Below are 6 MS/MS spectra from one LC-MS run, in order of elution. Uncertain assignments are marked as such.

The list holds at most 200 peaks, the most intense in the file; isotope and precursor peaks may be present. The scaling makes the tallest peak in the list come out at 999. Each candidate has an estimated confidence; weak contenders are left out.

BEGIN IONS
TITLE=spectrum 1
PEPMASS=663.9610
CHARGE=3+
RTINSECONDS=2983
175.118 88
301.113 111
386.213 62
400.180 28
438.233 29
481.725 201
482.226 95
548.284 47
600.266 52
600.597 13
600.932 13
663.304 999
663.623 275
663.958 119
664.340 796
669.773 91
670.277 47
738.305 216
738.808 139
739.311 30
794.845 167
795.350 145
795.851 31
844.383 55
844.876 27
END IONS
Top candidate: GDQVLHC(cam)TDNREEMQR isolated at M+2 [90%]
Bonds covered: 6 of 15; From protein: Precorrin-3B C17-methyltransferase (cobJ, Q88DJ9)
Ion assignments:
| m/z | ion |
|---|---|
| 738.305 | y11²⁺ |
| 481.725 | y7²⁺ |
| 794.845 | y12²⁺ |
| 795.350 | y12²⁺+i |
| 738.808 | y11²⁺+i |
| 301.113 | b3 |
| 482.226 | y7²⁺+i |
| 669.773 | y10²⁺ |
| 175.118 | y1 |
| 844.383 | y13²⁺ |
| 670.277 | y10²⁺+i |
| 795.851 | y12²⁺+2i |
| 739.311 | y11²⁺+2i |
| 400.180 | b4 |

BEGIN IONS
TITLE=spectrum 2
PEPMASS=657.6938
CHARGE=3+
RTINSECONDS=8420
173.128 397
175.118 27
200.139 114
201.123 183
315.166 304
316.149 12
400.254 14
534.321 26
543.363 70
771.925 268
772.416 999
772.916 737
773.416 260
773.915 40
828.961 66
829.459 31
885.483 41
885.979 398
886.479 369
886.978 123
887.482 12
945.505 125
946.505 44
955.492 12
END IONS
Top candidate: TVNIPSYQ(deam)VRPGDVVAVR [85%]
Error: +0.5 ppm; Bonds covered: 6 of 17; From protein: Small ribosomal subunit protein uS4 (rpsD, Q88QL2)
Ion assignments:
| m/z | ion |
|---|---|
| 772.416 | y14²⁺ |
| 772.916 | y14²⁺+i |
| 885.979 | y16²⁺ |
| 173.128 | a2 |
| 886.479 | y16²⁺+i |
| 315.166 | b3 |
| 773.416 | y14²⁺+2i |
| 201.123 | b2 |
| 886.978 | y16²⁺+2i |
| 543.363 | y5 |
| 828.961 | y15²⁺ |
| 773.915 | y14²⁺+3i |
| 829.459 | y15²⁺+i |
| 175.118 | y1 |
| 534.321 | y10²⁺ |
| 887.482 | y16²⁺+3i |

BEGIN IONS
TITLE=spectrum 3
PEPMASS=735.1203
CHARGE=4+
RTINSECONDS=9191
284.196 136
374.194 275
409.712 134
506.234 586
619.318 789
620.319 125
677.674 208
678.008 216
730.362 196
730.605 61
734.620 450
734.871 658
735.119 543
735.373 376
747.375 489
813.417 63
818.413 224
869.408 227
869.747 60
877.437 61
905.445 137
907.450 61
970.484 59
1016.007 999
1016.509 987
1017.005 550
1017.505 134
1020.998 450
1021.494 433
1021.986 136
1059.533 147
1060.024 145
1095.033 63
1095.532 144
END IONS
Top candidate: RYDALQASPLFRPMQYSEDHAQIAK isolated at M+2 [40%] or RYDALQASPLFRPM(ox)QFSEDHAQIAK isolated at M+2 [15%]
Ion assignments, taking the likeliest candidate:
| m/z | ion |
|---|---|
| 1016.007 | y17²⁺ |
| 1016.509 | y17²⁺+i |
| 619.318 | b5 |
| 734.871 | prec⁴⁺+i |
| 506.234 | b4 |
| 1017.005 | y17²⁺+2i |
| 735.119 | prec⁴⁺+2i |
| 747.375 | b6 |
| 734.620 | prec⁴⁺ |
| 735.373 | prec⁴⁺+3i |
| 374.194 | b6²⁺ |
| 818.413 | b7 |
| 678.008 | y17³⁺+i |
| 677.674 | y17³⁺ |
| 730.362 | y19³⁺ |
| 1095.532 | y19²⁺+i |
| 905.445 | b8 |
| 1017.505 | y17²⁺+3i |
| 409.712 | b7²⁺ |
| 620.319 | b5+i |
| 1095.033 | y19²⁺ |

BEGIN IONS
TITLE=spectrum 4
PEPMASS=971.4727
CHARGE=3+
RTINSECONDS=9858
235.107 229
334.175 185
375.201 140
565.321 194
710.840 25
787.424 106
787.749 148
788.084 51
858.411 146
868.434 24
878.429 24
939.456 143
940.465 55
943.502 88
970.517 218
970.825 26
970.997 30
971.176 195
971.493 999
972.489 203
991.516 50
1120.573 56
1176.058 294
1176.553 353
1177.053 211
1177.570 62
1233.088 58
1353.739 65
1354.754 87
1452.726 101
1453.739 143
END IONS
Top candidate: YAVLNPDGTTQVEEIDQVASTDGPVHR isolated at M+1 [90%]
Bonds covered: 7 of 26; From protein: YD repeat-containing protein (PP_1887, Q88LP2)
Ion assignments:
| m/z | ion |
|---|---|
| 1176.553 | y22²⁺+i |
| 1176.058 | y22²⁺ |
| 235.107 | b2 |
| 1177.053 | y22²⁺+2i |
| 565.321 | y5 |
| 334.175 | b3 |
| 939.456 | y9 |
| 1233.088 | y23²⁺ |
| 940.465 | y9+i |
| 868.434 | y8 |

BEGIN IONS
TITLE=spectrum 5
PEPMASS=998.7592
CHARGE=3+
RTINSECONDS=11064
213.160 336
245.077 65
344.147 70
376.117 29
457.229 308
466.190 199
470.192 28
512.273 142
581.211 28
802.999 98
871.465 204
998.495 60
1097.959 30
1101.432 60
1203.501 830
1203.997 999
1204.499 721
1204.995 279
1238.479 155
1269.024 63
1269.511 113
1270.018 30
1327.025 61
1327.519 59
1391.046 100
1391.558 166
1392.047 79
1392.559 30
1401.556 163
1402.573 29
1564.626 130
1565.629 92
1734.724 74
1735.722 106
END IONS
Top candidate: LVEDMPDEQAMGLYYHEEYVDMC(cam)R isolated at M+1 [85%]
Bonds covered: 10 of 23
Ion assignments:
| m/z | ion |
|---|---|
| 1203.997 | y19²⁺+i |
| 1203.501 | y19²⁺ |
| 1204.499 | y19²⁺+2i |
| 213.160 | b2 |
| 457.229 | b4 |
| 1204.995 | y19²⁺+3i |
| 466.190 | y3 |
| 1391.558 | y22²⁺+i |
| 1401.556 | y10 |
| 1238.479 | y9 |
| 1564.626 | y11 |
| 1735.722 | y13+i |
| 1391.046 | y22²⁺ |
| 1565.629 | y11+i |
| 1734.724 | y13 |
| 344.147 | int. VED |
| 245.077 | int. ED |
| 1269.024 | y20²⁺ |
| 1101.432 | y8 |
| 376.117 | int. EDM |
| 581.211 | y4 |

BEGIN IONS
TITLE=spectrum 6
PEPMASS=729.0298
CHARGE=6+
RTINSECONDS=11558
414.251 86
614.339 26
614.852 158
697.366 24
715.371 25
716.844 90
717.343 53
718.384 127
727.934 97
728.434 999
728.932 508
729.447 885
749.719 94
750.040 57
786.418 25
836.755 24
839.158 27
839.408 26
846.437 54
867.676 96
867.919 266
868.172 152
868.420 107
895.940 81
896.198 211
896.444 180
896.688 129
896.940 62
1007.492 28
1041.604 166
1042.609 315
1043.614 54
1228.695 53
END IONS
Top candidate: NIKGSNTALDAVYHFNNPYDAIRPYVSAGFSHQSLGQTGR isolated at M+3 [50%]
Ion assignments:
| m/z | ion |
|---|---|
| 896.444 | y17²⁺ |
| 718.384 | y7 |
| 749.719 | y21³⁺ |
| 716.844 | y14²⁺ |
| 896.940 | y17²⁺+i |
| 846.437 | y8 |
| 717.343 | y14²⁺+i |
| 839.408 | y16-NH3²⁺ |
| 786.418 | b8 |
| 715.371 | b7 |
| 697.366 | b7-H2O |

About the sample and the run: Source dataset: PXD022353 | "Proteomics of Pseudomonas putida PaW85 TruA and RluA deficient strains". Sample from Pseudomonas putida KT2440. Recorded for this sample: strain: PaW85 (KT2440 isogenic); material: whole cells; genotype: rluA deletion; medium: M9 glucose + casamino acids; time: mid-log phase. The protease used was trypsin. What were the spectra measured on? LTQ Orbitrap XL.